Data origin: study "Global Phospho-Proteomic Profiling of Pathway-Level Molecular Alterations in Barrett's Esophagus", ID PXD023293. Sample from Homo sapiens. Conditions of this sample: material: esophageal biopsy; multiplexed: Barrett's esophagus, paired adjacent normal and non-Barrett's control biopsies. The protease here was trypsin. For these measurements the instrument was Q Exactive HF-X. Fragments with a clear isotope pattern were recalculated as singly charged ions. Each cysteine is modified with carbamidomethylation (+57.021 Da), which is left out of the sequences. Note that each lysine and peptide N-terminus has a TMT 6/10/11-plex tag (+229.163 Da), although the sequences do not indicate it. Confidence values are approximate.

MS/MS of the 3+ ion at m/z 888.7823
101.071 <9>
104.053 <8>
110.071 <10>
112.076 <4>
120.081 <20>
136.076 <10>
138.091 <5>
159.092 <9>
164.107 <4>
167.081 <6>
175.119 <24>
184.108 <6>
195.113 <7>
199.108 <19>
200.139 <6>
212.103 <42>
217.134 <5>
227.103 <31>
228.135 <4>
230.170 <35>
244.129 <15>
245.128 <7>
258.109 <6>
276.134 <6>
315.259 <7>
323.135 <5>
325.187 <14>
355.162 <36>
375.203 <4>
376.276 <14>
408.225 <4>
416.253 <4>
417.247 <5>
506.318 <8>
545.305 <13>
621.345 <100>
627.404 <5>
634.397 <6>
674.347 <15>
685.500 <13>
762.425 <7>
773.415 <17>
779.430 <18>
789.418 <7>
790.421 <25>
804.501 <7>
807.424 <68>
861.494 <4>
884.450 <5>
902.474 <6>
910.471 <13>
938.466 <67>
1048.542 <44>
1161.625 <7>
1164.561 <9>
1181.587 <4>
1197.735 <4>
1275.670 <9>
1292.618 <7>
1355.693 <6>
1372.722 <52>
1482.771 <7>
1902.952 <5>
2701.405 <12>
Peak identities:
y1	175.119
y3	417.247
y4	545.305
y5	674.347
y6	773.415
y8	1048.542
y9	1161.625
y10	1275.670
y11	1372.722
b2	506.318
b3	621.345
b4	807.424
b5	938.466
b7	1164.561
b8	1292.618
y7-17	884.450
y11-17	1355.693
y12-18	1482.771
b4-18	789.418
a1	315.259
a4	779.430
a5	910.471
internal PN-28	184.108
internal PE-28	199.108
internal NI-28	200.139
internal PN	212.103
internal PE	227.103
internal NI	228.135
internal EQ	258.109
internal FQ	276.134
internal PNI	325.187
internal PEQ	355.162
internal NIF	375.203
immonium Q	101.071
immonium M	104.053
immonium F	120.081
immonium Y	136.076
immonium W	159.092
whole tag	230.170
Putative IDs:
1. IYDWMPEQPNIFQVEQLER	0.99
Mods: only the fixed ones
Monoisotopic mass: 2663.3257 Da
Error: -0.2 ppm
Matched intensity: 81%
Bond coverage: 14 of 18
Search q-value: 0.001
Protein match: Glycerophosphocholine phosphodiesterase GPCPD1 (GPCPD1, Q9NPB8)
Residues: 611-629